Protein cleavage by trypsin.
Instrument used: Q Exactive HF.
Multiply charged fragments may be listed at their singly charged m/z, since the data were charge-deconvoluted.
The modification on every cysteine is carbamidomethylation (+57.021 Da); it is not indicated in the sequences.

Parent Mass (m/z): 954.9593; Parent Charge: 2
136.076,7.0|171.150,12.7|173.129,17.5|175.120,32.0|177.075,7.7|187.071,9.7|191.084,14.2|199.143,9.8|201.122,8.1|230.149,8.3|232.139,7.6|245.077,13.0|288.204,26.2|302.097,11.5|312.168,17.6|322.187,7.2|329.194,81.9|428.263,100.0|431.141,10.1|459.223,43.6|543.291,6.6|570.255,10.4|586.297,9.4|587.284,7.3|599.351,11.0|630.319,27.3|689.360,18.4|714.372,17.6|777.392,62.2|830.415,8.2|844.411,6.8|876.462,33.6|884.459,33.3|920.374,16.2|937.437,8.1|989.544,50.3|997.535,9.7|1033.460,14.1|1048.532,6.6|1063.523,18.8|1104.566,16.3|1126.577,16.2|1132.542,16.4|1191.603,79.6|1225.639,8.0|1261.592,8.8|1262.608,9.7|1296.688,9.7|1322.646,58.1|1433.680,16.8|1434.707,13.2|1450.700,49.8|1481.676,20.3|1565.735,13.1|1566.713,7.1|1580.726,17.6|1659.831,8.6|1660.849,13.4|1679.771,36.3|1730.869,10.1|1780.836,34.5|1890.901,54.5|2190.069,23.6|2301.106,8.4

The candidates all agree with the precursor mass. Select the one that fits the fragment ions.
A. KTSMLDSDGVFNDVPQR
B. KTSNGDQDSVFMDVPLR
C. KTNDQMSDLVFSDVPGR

Choice C, KTNDQMSDLVFSDVPGR.

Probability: 0.99
What each peak is:
* 175.12 = y1
* 230.15 = b2
* 232.14 = y2
* 312.17 = y3-NH3
* 329.19 = y3
* 428.26 = y4
* 459.22 = b4
* 543.29 = y5
* 570.26 = b5-NH3
* 587.28 = b5
* 630.32 = y6
* 777.39 = y7
* 876.46 = y8
* 920.37 = b8
* 989.54 = y9
* 1033.46 = b9
* 1104.57 = y10
* 1132.54 = b10
* 1191.60 = y11
* 1261.59 = b11-H2O
* 1322.65 = y12
* 1433.68 = y13-NH3
* 1450.70 = y13
* 1481.68 = b13
* 1565.74 = y14
* 1580.73 = b14
* 1679.77 = y15
* 1780.84 = y16